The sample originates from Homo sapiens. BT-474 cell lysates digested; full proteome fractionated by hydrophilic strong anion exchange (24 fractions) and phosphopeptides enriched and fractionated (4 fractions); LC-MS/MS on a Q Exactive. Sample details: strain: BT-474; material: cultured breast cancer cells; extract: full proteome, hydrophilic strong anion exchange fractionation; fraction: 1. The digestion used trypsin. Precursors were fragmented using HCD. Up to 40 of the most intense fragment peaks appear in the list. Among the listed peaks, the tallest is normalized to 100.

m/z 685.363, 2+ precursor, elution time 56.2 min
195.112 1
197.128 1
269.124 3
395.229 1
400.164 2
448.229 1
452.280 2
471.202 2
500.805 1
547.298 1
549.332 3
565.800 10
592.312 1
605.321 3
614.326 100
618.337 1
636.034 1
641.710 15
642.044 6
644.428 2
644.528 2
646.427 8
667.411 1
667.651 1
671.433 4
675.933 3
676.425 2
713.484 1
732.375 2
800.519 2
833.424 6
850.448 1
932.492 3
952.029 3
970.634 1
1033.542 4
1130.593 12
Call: (+43.01)-VPPTVTNAVSWR 0.99
Molecular formula: C61H96N18O18 | Matched intensity: 69% | Bonds covered: 9 of 11 | From protein: AP-1 complex subunit mu-2 (AP1M2, Q9Y6Q5) | Organism: Homo sapiens | Measured neutral mass: 1368.711 Da
What each peak is: 448.229 is y3 +SWR, 547.298 is y4 +V, 618.337 is y5 +A, 732.375 is y6 +N, 833.424 is y7 +T, 932.492 is y8 +V, 1033.542 is y9 +T, 1130.593 is y10 +P, 565.800 is y10(2+), 614.326 is y11(2+) +P, 605.321 is y11-H2O(2+), 195.112 is PP internal, 395.229 is PPTV internal